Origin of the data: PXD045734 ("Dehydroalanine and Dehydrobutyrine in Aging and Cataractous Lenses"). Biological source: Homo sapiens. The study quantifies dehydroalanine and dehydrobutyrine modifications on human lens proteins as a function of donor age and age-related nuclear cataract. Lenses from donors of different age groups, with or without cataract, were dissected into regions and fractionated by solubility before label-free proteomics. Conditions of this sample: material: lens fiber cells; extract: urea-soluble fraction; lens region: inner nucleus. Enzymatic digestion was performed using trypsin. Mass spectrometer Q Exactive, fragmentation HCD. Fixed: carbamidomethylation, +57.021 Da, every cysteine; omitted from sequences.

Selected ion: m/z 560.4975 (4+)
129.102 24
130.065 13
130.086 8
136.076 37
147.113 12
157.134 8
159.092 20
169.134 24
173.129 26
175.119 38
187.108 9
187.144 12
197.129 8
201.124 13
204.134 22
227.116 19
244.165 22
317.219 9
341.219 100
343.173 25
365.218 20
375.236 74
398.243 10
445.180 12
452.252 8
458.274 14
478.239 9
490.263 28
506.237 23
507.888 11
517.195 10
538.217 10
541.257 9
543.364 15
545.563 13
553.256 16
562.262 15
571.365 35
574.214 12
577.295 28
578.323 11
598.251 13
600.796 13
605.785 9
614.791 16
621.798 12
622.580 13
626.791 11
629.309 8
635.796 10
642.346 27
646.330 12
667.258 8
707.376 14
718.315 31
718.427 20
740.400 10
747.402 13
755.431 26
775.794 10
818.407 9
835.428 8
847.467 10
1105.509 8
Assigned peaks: [(136.076, "imm Y"), (159.092, "imm W"), (175.119, "y1"), (343.173, "b3"), (375.236, "y3"), (478.239, "a4"), (490.263, "y4"), (506.237, "b4"), (577.295, "y5"), (747.402, "y7")]
Proposed sequence: RGEYPDYQQWMGLSDSIR, carrying a calcium ion in place of two protons (+37.947 Da) at an undetermined site - tentative
Neutral mass: 2237.961 Da